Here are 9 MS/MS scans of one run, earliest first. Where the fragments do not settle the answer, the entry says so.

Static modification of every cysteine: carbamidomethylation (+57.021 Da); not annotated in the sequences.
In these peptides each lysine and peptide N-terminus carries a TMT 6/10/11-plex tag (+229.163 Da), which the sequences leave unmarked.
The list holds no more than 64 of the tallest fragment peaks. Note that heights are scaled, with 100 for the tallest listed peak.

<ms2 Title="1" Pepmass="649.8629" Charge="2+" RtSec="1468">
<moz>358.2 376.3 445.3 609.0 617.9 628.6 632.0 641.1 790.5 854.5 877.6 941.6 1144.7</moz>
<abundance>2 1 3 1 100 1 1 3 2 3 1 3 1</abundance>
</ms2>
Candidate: QSPAYM[+15.9949]K
Estimated confidence: good
Chemical formula: C52[13C]8H97N11[15N]2O16S
Calculated mass: 1297.7106 Da
Mass error: +0.5 ppm
Measured neutral mass: 1297.711 Da
Assignments: 376.3 y1, 854.5 y5, 941.6 y6, 358.2 b1, 445.3 b2, 641.1 prec-H2O 2+

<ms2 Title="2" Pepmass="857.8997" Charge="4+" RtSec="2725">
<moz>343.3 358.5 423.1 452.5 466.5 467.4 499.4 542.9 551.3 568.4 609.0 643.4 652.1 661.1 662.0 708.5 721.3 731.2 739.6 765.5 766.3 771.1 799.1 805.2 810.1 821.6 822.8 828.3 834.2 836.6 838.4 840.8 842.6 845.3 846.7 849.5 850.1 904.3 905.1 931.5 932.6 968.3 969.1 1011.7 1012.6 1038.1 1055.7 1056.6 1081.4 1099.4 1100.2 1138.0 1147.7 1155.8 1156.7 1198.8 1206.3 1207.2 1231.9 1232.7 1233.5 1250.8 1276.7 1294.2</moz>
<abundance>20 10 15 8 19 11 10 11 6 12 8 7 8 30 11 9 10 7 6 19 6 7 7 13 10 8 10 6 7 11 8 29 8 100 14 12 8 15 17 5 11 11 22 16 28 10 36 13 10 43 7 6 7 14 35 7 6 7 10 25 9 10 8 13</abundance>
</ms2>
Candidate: IPQM[+15.9949]ESSTNSSSQDYSTSQEPSVASSHGVR
Estimated confidence: good
Chemical formula: C136[13C]4H223N40[15N]O57S
Calculated mass: 3427.5637 Da
Mass error: +1.8 ppm
Measured neutral mass: 3427.570 Da
Assignments: 721.3 y14 2+, 846.7 y16 2+, 904.3 y17 2+, 968.3 y18 2+, 1011.7 y19 2+, 1155.8 y22 2+, 1206.3 y23 2+, 343.3 b1, 568.4 b3, 931.5 b6, 551.3 b3-NH3

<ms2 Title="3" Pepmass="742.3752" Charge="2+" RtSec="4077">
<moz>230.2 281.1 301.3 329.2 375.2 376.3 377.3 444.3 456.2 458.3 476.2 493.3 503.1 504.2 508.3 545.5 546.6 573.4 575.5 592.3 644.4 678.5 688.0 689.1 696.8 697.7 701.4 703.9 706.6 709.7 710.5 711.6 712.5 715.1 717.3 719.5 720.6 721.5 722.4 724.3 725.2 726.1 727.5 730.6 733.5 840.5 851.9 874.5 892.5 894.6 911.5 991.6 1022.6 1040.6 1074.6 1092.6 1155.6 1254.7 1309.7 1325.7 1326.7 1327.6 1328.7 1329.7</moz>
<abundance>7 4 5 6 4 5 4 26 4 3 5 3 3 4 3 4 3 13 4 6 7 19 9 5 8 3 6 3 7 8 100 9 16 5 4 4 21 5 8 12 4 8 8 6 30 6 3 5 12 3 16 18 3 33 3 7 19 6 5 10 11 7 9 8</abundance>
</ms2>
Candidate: VDEATFVTGCR
Estimated confidence: firm
Chemical formula: C60[13C]4H103N16[15N]O21S
Calculated mass: 1482.7340 Da
Mass error: +1.3 ppm
Measured neutral mass: 1482.736 Da
Assignments: 493.3 y4, 592.3 y5, 840.5 y7, 911.5 y8, 1040.6 y9, 1155.6 y10, 329.2 b1, 444.3 b2, 573.4 b3, 644.4 b4, 892.5 b6, 991.6 b7, 1092.6 b8, 1309.7 b10, 375.2 y3-NH3, 476.2 y4-NH3, 722.4 y6-NH3, 1022.6 y9-H2O, 727.5 b5-H2O, 874.5 b6-H2O, 1074.6 b8-H2O, 301.3 a1, 545.5 a3, 733.5 prec-H2O 2+

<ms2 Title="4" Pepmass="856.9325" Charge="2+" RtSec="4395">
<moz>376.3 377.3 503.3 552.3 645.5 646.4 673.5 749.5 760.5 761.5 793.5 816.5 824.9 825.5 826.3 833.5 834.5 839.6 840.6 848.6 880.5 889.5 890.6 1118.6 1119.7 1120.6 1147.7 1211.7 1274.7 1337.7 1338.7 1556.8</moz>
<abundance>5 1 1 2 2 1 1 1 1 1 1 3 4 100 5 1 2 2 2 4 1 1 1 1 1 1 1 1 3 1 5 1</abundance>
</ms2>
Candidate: SGEGISEM[+15.9949]WDK
Estimated confidence: good
Chemical formula: C68[13C]8H119N15[15N]2O25S
Calculated mass: 1711.8493 Da
Mass error: +0.7 ppm
Measured neutral mass: 1711.850 Da
Assignments: 376.3 y1, 673.5 b5, 889.5 b7, 1337.7 b10, 377.3 y1 13C

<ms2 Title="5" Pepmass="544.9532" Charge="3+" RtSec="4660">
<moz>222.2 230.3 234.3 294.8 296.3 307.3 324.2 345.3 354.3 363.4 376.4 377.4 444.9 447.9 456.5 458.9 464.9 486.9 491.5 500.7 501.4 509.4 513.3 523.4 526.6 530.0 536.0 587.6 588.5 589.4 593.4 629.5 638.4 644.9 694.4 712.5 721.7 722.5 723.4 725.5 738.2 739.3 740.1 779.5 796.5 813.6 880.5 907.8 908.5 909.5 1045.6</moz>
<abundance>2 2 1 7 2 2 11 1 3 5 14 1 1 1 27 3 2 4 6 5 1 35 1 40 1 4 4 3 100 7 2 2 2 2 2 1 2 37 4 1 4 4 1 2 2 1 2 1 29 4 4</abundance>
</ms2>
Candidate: DTFEWHPDK
Estimated confidence: firm
Chemical formula: C70[13C]8H111N15[15N]2O21
Calculated mass: 1631.8350 Da
Mass error: +1.7 ppm
Measured neutral mass: 1631.838 Da
Assignments: 376.4 y1, 491.5 y2, 588.5 y3, 294.8 y3 2+, 363.4 y4 2+, 456.5 y5 2+, 644.9 y8 2+, 593.4 b3, 722.5 b4, 908.5 b5, 1045.6 b6, 523.4 b6 2+, 354.3 y4-H2O 2+, 377.4 y1 13C, 589.4 y3 13C, 723.4 b4 13C, 909.5 b5 13C

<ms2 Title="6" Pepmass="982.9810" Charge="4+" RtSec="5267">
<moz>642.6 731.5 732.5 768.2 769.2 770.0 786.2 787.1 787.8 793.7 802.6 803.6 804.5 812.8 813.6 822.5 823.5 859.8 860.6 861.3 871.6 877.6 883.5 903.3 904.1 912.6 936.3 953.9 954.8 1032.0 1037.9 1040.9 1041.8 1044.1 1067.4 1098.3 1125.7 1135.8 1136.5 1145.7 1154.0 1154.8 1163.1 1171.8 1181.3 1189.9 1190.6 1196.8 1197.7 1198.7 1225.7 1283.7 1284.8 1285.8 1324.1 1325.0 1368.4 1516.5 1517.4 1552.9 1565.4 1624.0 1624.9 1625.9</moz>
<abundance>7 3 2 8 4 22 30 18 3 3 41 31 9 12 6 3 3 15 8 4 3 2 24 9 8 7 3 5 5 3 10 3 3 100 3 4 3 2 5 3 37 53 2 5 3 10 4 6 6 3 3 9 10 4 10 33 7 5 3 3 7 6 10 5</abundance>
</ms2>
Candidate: AGQGTSAPPEASPTAAPESSTSFPPAPTSGMSHPPPAAR
Estimated confidence: good
Chemical formula: C166[13C]4H263N46[15N]O58S
Calculated mass: 3927.8900 Da
Mass error: +1.2 ppm
Measured neutral mass: 3927.895 Da
Assignments: 786.2 y16 2+, 859.8 y17 2+, 903.3 y18 2+, 1154.0 y23 2+, 1324.1 y27 2+, 731.5 b6, 802.6 b7, 1125.7 b10, 1196.8 b11, 1283.7 b12, 1624.0 b16, 1190.6 y12-H2O

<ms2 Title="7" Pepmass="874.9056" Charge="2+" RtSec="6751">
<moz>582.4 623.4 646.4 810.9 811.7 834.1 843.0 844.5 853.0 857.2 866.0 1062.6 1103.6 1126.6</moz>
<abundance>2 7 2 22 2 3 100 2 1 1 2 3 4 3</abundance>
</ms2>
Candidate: MFDM[+15.9949]GFEPQVM[+15.9949]R
Estimated confidence: tentative
Measured neutral mass: 1747.797 Da
Assignments: 646.4 y5, 1126.6 y9, 623.4 b3, 1103.6 b7, 866.0 prec-H2O 2+

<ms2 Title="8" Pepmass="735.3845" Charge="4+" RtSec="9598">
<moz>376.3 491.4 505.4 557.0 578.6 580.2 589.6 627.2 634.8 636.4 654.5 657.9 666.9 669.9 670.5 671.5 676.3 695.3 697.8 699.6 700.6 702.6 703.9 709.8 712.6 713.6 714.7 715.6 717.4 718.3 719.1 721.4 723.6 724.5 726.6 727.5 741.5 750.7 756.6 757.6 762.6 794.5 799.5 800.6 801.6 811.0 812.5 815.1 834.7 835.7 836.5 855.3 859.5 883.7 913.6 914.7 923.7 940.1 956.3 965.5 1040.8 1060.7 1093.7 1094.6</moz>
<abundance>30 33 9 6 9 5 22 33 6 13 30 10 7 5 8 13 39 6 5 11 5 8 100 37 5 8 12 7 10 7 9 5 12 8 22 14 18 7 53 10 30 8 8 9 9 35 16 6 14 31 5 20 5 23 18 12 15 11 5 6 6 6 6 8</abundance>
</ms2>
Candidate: AIATLCFSPAHETHLFTASYDK
Estimated confidence: firm
Chemical formula: C128[13C]8H206N30[15N]2O38S
Calculated mass: 2937.5101 Da
Mass error: -0.4 ppm
Measured neutral mass: 2937.509 Da
Assignments: 376.3 y1, 491.4 y2, 654.5 y3, 741.5 y4, 812.5 y5, 913.6 y6, 1060.7 y7, 923.7 y14 2+, 1040.8 y16 2+, 699.6 b5, 859.5 b6, 1093.7 b8, 815.1 b13 2+, 883.7 b14 2+, 589.6 b14 3+, 940.1 b15 2+, 627.2 b15 3+, 676.3 b16 3+, 709.8 b17 3+, 855.3 b21 3+, 636.4 y3-H2O, 794.5 y5-H2O, 700.6 b5 13C, 914.7 y6 13C

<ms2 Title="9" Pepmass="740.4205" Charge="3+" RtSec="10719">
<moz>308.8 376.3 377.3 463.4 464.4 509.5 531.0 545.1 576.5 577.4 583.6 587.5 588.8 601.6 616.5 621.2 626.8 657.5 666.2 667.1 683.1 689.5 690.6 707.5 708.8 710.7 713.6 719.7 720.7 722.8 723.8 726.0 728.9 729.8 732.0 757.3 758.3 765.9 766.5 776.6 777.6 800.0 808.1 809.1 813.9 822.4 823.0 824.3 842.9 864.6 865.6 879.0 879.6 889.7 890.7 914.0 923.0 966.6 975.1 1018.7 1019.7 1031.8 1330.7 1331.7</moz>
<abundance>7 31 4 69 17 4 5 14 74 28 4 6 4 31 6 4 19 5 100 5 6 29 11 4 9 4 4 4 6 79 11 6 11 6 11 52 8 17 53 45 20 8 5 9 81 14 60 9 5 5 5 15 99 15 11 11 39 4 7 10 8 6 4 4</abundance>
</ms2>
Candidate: RDDTWGGAIEISILSK
Estimated confidence: firm
Chemical formula: C93[13C]8H165N23[15N]2O30
Calculated mass: 2218.2363 Da
Mass error: +1.5 ppm
Measured neutral mass: 2218.240 Da
Assignments: 376.3 y1, 463.4 y2, 576.5 y3, 689.5 y4, 776.6 y5, 889.7 y6, 1018.7 y7, 616.5 b3, 308.8 b3 2+, 509.5 b7 2+, 545.1 b8 2+, 601.6 b9 2+, 1330.7 b10, 666.2 b10 2+, 722.8 b11 2+, 765.9 b12 2+, 822.4 b13 2+, 879.0 b14 2+, 713.6 b11-H2O 2+, 377.3 y1 13C, 464.4 y2 13C, 577.4 y3 13C, 690.6 y4 13C, 777.6 y5 13C, 890.7 y6 13C, 1019.7 y7 13C, 1331.7 b10 13C

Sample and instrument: Biological source: Homo sapiens. Sample conditions: run type: fraction series; strain: Jurkat; material: cells; health: T-cell acute lymphoblastic leukemia cell line; time: 4 hours; tmt channels: vehicle (DMSO) x3, ALV1 1 µM, ALV2 1 µM; fraction: 19. Protease: trypsin. MS/MS on Orbitrap Fusion Lumos, fragmentation by CID. Low-resolution MS/MS; allow 0.5 m/z on fragment masses.